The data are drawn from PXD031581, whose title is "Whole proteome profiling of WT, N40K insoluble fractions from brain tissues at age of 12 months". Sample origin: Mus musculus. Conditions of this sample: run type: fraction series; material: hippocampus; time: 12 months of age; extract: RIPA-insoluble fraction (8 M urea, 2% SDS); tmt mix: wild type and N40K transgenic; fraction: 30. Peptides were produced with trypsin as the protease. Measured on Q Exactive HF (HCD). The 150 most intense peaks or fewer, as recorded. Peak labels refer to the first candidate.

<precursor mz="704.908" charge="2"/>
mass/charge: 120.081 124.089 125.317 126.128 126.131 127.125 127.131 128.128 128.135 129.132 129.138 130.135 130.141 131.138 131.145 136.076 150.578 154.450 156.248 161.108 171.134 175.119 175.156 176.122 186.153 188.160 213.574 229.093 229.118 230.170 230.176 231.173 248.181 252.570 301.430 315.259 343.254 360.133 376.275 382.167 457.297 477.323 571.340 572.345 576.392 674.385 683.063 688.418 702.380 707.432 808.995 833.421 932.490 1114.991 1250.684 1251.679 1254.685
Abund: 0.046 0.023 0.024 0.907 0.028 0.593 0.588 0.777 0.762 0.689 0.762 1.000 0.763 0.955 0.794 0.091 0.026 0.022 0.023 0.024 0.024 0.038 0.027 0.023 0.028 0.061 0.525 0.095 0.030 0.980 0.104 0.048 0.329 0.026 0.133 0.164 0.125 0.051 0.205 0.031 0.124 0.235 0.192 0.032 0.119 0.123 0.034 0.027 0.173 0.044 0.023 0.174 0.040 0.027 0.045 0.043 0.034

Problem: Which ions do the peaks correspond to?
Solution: y1 = 376.28; y2 = 477.32; y3 = 576.39; y4 = 707.43; b1 = 343.25; b2 = 457.30; b3 = 571.34; b4 = 702.38; b5 = 833.42; b6 = 932.49; a1 = 315.26; a4 = 674.39; internal-NNM = 360.13; cleaved tag = 230.17; reporter ion = 126.13; reporter ion = 126.13; reporter ion = 127.13; reporter ion = 127.13; reporter ion = 128.13; reporter ion = 128.14; reporter ion = 129.13; reporter ion = 129.14; reporter ion = 130.14; reporter ion = 130.14; reporter ion = 131.14; reporter ion = 131.15; cleaved tag+i = 231.17; b3+i = 572.35

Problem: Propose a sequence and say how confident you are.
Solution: {"[TMT6plex]-LNNMMVTK[TMT6plex]": "99%"}

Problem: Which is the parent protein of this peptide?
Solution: Gamma-aminobutyric acid receptor subunit alpha-4 (Gabra4, Q9D6F4), residues 119 to 126.

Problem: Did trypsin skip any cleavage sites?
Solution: No missed sites.

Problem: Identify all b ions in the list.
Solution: b1, b2, b3, b4, b5 and b6.